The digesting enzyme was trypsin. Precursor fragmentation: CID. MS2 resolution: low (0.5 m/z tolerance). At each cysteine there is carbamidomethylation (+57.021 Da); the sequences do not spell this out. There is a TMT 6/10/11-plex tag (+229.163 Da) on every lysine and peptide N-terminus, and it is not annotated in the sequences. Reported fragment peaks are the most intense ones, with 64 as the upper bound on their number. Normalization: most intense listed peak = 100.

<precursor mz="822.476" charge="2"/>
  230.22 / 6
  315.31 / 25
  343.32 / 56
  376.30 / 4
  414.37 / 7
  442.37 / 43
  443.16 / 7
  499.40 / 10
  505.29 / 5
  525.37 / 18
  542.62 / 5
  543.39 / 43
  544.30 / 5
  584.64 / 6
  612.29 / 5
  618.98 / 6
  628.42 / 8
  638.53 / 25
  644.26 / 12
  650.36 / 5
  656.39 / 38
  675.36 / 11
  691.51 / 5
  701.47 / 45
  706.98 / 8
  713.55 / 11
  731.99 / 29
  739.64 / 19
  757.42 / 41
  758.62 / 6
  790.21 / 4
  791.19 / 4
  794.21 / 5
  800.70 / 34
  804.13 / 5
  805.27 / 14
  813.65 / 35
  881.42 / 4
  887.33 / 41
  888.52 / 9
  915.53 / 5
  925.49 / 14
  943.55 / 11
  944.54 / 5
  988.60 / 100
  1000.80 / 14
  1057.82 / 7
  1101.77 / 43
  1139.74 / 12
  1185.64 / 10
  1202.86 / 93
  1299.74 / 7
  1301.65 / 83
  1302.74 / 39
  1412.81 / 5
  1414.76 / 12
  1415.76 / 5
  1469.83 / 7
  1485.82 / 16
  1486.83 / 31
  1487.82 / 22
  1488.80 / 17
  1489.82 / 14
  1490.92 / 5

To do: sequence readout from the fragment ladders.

For the precursor at m/z 822.476 in charge state 2+, the neutral mass is 1642.937 Da.

y ions: C-terminus first, starting mass water plus a proton (19.018):
y(n) 644.26: +625.24 = a gap that this step does not resolve
y(n) 701.47: +57.21 = G
y(n) 887.33: +185.86 = W
y(n) 988.60: +101.27 = T
y(n) 1101.77: +113.17 = L/I
y(n) 1202.86: +101.09 = T
y(n) 1301.65: +98.79 = V
Last y ion to whole peptide (MH+): 342.29 = L/I with the terminal +229.16

b ladder, starting at 1.007 for a proton, read from the N-terminus:
b1 343.32: +342.31 = L/I with the terminal +229.16
b2 442.37: +99.05 = V
b3 543.39: +101.02 = T
b4 656.39: +113.00 = L/I
b5 757.42: +101.03 = T
b6 943.55: +186.13 = W
b7 1000.80: +57.25 = G
b8 1057.82: +57.02 = G
b9 1185.64: +127.82 = Q
b10 1299.74: +114.10 = N
b11 1412.81: +113.07 = L/I
b12 1469.83: +57.02 = G
Remaining mass between the last b ion and MH+ - H2O: 156.10 = R

Match = IVTITWGGQNIGR, mass (calc.) = 1642.936 Da. The masses do not tell L from I, so that choice is not read from the ladders.

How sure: firm
Fragment ions: 988.60 y9, 1202.86 y11, 1301.65 y12, 343.32 b1, 701.47 y7, 543.39 b3, 442.37 b2, 1101.77 y10, 757.42 b5, 887.33 y8, 1302.74 y12 isotope, 656.39 b4, 813.65 prec-H2O++, 638.53 b4-H2O, 315.31 a1, 739.64 b5-H2O, 525.37 b3-H2O, 925.49 b6-H2O, 1000.80 b7, 644.26 y6, 943.55 b6, 1185.64 b9, 888.52 y8 isotope, 628.42 a4, 1057.82 b8, 1469.83 b12, 1299.74 b10, 414.37 a2, 758.62 b5 isotope, 544.30 b3 isotope, 915.53 a6, 1412.81 b11, 944.54 b6 isotope